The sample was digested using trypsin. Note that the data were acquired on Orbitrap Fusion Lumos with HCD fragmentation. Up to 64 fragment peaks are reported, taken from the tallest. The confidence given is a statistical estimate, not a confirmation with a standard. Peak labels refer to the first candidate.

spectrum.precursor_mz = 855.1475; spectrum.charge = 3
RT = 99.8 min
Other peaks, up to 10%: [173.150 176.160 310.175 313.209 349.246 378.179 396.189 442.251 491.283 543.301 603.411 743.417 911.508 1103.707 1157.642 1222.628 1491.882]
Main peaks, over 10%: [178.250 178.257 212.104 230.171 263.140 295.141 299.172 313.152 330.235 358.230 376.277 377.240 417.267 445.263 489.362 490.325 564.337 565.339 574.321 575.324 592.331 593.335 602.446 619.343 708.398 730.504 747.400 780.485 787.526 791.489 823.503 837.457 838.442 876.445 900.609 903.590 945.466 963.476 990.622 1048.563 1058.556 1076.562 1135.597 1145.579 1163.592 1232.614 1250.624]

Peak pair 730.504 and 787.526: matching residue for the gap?
The match is glycine (G): gap 57.022, residue mass 57.021.

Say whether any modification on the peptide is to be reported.
Yes, the peptide bears a TMT 6/10/11-plex tag on the N-terminus and a TMT 6/10/11-plex tag on K19.

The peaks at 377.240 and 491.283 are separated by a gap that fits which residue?
With a residue mass of 114.043, asparagine (N) matches the gap of 114.043.

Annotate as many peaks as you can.
y1 +K(tmt) 376.277
y2 +I 489.362
y3 +I 602.446
y4 +Q 730.504
y5 +G 787.526
y6 +I 900.609
b1 +(tmt)-F 377.240
b2 +N 491.283
b3 +Q 619.343
b4 +Q 747.400
b5 +E 876.445
b6 +S 963.476
b7 +L 1076.562
b8 +S 1163.592
b9 +S 1250.624
b6-H2O 945.466
b7-H2O 1058.556
b8-H2O 1145.579
b9-H2O 1232.614
a1 349.246
a7 1048.563
a8 1135.597
a9 1222.628
int(PNT-H2O) 295.141
int(IGQ) 299.172
int(PNT) 313.152
cleaved tag 230.171

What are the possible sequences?
(tmt)-FNQQESLSSPNTTIGQIIK(tmt)
Confidence in the match: very strong, 99%
Alternatives: none close

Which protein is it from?
Primosome, DnaD subunit (Dhaf_2786, B8FX91), residues 134 to 152.

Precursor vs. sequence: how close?
We calculate m/z 855.1426, so the error is +5.8 ppm.

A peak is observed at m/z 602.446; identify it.
The peak at m/z 602.446 is the ion y3, which here means the last 3 residues (IIK), charge 1+.

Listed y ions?
y1, y2, y3, y4, y5 and y6.